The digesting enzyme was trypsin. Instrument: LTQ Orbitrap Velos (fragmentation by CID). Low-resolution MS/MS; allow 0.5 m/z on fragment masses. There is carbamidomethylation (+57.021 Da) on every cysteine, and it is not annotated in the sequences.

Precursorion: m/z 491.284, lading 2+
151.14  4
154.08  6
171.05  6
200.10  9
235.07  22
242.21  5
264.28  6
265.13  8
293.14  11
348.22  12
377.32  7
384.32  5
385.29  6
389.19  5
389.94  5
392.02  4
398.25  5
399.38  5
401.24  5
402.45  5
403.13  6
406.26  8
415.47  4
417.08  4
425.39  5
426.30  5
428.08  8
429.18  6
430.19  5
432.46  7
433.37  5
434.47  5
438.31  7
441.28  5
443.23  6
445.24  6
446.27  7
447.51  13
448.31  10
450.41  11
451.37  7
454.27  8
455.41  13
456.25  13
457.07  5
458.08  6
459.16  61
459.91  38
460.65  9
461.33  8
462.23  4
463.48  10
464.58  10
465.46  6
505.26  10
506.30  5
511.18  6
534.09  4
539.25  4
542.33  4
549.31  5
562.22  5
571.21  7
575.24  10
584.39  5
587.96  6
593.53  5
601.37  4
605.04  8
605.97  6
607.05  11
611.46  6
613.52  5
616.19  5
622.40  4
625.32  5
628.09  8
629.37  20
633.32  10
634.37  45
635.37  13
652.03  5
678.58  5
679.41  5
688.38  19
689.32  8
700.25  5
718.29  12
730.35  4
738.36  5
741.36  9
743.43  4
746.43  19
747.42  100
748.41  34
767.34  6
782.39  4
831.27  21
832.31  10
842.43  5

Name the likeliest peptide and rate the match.
* SM[+15.9949]IEQLIK[+4.0251], 99%

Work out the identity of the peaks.
151.14 y1 | 235.07 b2 | 348.22 b3 | 377.32 y3 | 459.16 b4-H2O | 505.26 y4 | 634.37 y5 | 635.37 y5 M+1 | 700.25 b6-H2O | 718.29 b6 | 747.42 y6 | 748.41 y6 M+1 | 831.27 b7 | 832.31 b7 M+1